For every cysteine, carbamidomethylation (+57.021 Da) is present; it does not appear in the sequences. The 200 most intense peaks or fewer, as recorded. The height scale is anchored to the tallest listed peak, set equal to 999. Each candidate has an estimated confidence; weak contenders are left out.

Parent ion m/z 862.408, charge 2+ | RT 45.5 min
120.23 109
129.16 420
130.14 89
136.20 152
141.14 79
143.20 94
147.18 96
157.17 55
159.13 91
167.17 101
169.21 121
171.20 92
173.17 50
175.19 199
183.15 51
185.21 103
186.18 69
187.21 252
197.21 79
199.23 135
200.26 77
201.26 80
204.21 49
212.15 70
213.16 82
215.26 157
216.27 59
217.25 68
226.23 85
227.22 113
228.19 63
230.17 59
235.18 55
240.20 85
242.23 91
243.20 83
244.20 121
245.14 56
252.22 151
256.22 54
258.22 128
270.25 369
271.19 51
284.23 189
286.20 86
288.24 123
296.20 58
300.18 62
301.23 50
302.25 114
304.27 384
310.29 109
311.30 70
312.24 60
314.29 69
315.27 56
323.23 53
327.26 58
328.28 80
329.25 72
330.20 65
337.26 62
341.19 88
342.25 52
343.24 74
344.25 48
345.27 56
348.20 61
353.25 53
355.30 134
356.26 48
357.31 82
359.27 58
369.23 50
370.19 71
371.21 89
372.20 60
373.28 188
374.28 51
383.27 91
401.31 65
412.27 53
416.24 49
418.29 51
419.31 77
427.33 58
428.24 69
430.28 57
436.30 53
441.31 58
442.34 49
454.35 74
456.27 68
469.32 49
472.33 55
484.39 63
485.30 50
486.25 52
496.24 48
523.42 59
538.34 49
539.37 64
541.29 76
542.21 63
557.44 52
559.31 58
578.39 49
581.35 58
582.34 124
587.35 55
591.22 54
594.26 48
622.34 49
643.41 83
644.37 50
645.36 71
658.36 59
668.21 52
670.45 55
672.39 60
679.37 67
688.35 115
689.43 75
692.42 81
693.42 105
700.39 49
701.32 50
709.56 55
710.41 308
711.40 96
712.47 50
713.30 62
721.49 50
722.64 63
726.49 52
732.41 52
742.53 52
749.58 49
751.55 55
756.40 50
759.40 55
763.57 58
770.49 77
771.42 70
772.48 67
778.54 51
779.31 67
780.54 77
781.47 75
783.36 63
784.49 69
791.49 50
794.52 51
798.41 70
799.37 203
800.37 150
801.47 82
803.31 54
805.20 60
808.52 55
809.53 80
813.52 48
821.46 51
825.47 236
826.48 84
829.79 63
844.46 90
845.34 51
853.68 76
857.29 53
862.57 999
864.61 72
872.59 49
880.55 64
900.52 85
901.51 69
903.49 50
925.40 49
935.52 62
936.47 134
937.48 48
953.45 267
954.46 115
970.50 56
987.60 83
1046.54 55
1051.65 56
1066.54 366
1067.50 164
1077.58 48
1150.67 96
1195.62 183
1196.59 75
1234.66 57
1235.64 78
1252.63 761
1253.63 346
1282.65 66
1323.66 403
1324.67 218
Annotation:
- 175.19: y1 +R
- 304.27: y2 +E
- 419.31: y3 +D
- 582.34: y4 +Y
- 710.41: y5 +Q
- 825.47: y6 +D
- 953.45: y7 +Q
- 1066.54: y8 +L
- 1195.62: y9 +E
- 1252.63: y10 +G
- 1323.66: y11 +A
- 187.21: b2 +VS
- 288.24: b3 +T
- 401.31: b4 +L
- 472.33: b5 +A
- 658.36: b7 +GE
- 157.17: y1-H2O
- 286.20: y2-H2O
- 692.42: y5-H2O
- 693.42: y5-NH3
- 936.47: y7-NH3
- 1234.66: y10-H2O
- 1235.64: y10-NH3
- 169.21: b2-H2O
- 270.25: b3-H2O
- 383.27: b4-H2O
- 454.35: b5-H2O
- 159.13: a2
- 373.28: a4
- 853.68: parent-H2O^2
- 136.20: immonium Y
- 711.40: y5+i
- 826.48: y6+i
- 937.48: y7-NH3+i
- 954.46: y7+i
- 1067.50: y8+i
- 1196.59: y9+i
- 1253.63: y10+i
- 1324.67: y11+i
What it could be:
#1 VSTLAGELQDQYDER	confident, 99%
Elemental formula: C72H114N20O29
Theoretical neutral mass: 1722.8061 Da
Backbone bonds with an ion: 13 of 14
Source protein: Dystonin-like (A0A913WYD5)
Position in protein: 7839-7853
Protein's organism: Exaiptasia diaphana
Order not fixed by the main ion series: V1-S2

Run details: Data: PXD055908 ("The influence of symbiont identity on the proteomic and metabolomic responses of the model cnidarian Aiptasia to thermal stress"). Species: Exaiptasia diaphana. Conditions of this sample: material: host tissue fraction (symbionts removed). Digestion protease: trypsin. Instrument: Orbitrap Fusion Lumos (fragmentation by HCD). MS2 resolution: low (0.5 m/z tolerance).